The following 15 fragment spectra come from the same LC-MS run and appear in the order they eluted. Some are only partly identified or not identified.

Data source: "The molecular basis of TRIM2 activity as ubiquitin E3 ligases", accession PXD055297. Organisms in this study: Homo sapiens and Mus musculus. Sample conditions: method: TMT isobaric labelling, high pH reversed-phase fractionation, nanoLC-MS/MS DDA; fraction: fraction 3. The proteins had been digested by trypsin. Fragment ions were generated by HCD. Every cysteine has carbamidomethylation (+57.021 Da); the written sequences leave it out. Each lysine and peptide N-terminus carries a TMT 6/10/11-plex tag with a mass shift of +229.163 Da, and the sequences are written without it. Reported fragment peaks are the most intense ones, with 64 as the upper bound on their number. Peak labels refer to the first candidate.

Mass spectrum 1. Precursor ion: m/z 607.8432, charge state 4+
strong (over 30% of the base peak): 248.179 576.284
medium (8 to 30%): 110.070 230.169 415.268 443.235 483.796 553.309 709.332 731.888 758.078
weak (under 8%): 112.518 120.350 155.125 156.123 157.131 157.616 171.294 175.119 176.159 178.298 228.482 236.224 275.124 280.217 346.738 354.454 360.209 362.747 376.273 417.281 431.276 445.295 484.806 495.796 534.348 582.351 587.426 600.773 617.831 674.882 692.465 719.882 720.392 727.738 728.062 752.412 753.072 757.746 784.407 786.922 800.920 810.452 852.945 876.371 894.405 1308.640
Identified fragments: none made
Best candidate: no reliable match

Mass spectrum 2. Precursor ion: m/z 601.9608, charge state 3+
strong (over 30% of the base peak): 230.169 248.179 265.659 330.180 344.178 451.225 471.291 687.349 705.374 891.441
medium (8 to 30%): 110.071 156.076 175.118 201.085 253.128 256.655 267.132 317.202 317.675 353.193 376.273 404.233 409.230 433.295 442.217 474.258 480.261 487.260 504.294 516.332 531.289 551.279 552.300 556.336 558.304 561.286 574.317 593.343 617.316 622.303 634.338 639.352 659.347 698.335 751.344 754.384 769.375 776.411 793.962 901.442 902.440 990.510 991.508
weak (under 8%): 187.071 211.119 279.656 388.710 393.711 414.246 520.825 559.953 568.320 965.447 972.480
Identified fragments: none made
Best candidate: no confident match

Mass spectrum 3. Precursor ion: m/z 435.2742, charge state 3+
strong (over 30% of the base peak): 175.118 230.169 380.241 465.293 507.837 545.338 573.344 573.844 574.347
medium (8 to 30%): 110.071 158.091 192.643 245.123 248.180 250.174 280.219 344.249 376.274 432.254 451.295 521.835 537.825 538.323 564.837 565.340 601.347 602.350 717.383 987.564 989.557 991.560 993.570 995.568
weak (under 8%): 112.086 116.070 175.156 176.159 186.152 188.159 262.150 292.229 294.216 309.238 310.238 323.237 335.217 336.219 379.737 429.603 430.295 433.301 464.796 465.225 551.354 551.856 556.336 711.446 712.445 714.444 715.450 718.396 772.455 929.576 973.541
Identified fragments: 112.086 = imm. R-NH3 | 158.091 = y1-NH3 | 175.118 = y1 | 230.169 = cleaved tag | 245.123 = y2-NH3 | 262.150 = y2 | 294.216 = b1^2 | 380.241 = b3^2 | 432.254 = y4 | 465.293 = b5^2 | 521.835 = b6^2 | 545.338 = y5 | 717.383 = y7 | 929.576 = b5
Best candidate: KGDLGLSR (high, 90%)
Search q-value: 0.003; Protein: Histone-lysine N-methyltransferase, H3 lysine-36 specific (Nsd1, O88491); Protein positions: 1324-1331

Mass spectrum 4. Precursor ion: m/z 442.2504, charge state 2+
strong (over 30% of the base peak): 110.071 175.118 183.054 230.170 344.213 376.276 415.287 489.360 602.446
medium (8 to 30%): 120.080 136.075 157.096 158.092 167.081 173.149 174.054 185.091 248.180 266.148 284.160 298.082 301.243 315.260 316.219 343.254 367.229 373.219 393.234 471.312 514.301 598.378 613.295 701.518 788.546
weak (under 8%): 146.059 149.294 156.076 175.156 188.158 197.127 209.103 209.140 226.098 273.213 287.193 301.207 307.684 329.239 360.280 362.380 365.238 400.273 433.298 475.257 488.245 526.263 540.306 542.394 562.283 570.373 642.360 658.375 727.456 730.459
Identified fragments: none made
Best candidate: unassigned

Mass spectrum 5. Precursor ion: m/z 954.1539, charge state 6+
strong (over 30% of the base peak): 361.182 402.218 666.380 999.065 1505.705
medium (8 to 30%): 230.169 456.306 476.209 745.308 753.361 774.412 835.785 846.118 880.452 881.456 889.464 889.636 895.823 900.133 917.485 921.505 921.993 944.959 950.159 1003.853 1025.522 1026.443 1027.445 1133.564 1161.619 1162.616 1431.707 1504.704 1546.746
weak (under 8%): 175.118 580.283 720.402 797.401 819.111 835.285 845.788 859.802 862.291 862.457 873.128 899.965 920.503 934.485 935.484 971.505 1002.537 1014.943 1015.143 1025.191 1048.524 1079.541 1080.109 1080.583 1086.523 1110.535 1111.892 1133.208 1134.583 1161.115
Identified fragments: none made
Best candidate: no reliable match
Some peaks fit a peptide that may have been co-isolated: GDPGPSGPPGIPGDDGER/2 at m/z 953.46, with 175.118 = y1 | 361.182 = y3 | 402.218 = b2 | 476.209 = y4 | 745.308 = y7 | 797.401 = b7 | 1048.524 = b10 | 1504.704 = y16

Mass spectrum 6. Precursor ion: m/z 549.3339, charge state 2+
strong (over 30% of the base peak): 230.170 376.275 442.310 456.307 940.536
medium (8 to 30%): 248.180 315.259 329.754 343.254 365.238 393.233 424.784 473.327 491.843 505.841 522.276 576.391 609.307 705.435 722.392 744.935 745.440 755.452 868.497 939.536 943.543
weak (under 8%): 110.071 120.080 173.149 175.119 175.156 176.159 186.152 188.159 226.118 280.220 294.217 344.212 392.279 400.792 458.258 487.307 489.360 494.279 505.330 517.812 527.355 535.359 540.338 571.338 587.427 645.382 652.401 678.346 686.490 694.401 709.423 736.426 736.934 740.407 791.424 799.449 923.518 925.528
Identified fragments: none made
Best candidate: no confident match

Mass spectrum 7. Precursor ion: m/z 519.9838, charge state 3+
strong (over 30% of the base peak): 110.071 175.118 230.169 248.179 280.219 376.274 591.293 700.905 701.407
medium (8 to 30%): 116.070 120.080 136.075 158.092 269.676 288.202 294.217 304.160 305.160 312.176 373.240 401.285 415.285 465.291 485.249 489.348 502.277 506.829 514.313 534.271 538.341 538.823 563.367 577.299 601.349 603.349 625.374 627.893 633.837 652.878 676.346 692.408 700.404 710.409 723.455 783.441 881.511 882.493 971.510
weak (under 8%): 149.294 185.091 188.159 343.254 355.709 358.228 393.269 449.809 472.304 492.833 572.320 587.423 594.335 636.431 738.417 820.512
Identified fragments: 158.092 = y1-NH3 | 175.118 = y1 | 230.169 = cleaved tag | 294.217 = b1^2 | 304.160 = y2 | 393.269 = b3^2 | 449.809 = b4^2 | 506.829 = b5^2 | 563.367 = b6^2 | 587.423 = b1 | 627.893 = b7^2 | 692.408 = b8^2 | 971.510 = y8
Best candidate: KPTLNLEER (high, 90%)
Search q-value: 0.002; Protein: FYVE, RhoGEF and PH domain-containing protein 6 (Fgd6, Q69ZL1); Protein positions: 74-82

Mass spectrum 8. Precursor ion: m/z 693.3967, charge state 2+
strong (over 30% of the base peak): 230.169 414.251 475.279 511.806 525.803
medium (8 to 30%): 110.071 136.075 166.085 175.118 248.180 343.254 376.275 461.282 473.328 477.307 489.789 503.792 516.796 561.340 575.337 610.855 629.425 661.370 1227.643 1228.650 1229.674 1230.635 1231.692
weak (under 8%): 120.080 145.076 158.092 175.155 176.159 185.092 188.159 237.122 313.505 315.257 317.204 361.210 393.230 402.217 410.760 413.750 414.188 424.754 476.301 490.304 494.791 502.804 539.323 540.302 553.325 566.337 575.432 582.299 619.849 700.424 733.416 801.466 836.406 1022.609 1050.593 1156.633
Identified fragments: none made
Best candidate: unidentified

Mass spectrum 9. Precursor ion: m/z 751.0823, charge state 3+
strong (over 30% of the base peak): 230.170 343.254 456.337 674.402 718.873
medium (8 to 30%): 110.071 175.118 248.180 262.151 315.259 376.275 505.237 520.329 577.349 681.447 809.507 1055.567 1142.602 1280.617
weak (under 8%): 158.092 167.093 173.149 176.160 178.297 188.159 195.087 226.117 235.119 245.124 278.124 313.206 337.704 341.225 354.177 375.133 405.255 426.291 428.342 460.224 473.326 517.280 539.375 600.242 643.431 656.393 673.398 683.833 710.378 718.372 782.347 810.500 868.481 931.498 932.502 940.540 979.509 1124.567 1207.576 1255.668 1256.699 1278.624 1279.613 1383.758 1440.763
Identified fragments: none made
Best candidate: no peptide assigned

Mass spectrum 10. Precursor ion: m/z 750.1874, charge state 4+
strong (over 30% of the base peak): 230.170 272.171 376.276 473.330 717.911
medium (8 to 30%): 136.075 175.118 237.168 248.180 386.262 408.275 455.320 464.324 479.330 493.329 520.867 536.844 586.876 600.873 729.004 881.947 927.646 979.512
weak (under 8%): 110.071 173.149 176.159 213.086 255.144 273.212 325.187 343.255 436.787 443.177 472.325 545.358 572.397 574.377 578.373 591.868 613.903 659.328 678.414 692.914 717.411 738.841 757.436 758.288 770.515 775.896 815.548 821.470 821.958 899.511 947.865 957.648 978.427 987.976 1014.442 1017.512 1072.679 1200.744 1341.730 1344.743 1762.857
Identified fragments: none made
Best candidate: unknown

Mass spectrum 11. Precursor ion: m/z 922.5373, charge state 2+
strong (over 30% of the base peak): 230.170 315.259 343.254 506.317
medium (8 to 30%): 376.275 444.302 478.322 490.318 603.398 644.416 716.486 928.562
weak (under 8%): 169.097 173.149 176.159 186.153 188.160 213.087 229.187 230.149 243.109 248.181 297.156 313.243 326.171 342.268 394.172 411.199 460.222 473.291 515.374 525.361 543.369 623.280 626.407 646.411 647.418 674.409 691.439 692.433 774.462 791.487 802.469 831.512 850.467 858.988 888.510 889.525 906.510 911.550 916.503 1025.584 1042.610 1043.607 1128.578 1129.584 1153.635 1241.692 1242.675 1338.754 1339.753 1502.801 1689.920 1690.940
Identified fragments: none made
Best candidate: no reliable match

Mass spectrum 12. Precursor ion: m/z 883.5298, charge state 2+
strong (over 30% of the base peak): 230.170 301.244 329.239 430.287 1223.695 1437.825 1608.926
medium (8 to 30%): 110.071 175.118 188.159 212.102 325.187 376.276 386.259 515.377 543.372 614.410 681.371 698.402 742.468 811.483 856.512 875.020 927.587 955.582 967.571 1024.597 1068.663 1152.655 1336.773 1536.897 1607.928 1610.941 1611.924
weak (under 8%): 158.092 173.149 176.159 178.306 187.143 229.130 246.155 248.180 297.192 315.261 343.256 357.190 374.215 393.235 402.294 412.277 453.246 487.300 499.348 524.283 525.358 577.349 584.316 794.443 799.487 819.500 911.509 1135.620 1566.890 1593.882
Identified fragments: none made
Best candidate: no reliable match

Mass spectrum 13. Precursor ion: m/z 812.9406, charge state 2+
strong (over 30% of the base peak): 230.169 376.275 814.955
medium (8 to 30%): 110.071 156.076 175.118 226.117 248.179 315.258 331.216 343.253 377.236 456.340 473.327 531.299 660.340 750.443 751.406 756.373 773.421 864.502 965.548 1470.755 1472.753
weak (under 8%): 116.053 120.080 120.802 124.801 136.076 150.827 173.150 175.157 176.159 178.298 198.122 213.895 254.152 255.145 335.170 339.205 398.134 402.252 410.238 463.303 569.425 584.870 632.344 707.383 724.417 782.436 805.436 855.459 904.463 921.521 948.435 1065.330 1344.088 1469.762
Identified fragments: none made
Best candidate: no confident match

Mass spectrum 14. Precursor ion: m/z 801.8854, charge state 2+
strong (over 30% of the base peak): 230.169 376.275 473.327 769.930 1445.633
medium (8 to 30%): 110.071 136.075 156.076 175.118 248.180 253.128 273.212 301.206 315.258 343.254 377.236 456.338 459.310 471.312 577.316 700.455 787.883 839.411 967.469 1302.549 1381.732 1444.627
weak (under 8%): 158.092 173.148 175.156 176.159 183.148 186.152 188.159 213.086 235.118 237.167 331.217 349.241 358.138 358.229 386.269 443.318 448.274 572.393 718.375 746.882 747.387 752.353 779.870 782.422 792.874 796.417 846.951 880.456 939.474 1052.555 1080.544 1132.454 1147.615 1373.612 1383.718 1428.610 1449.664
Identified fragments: none made
Best candidate: none found

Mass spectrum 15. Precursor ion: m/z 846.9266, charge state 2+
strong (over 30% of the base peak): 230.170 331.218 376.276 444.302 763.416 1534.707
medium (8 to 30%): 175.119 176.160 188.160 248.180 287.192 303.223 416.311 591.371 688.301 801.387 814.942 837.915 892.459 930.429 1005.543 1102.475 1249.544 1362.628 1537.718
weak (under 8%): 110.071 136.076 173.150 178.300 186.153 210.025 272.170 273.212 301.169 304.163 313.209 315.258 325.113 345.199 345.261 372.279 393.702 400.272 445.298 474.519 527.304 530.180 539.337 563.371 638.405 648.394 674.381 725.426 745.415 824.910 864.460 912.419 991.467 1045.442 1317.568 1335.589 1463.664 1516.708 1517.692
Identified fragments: none made
Best candidate: unidentified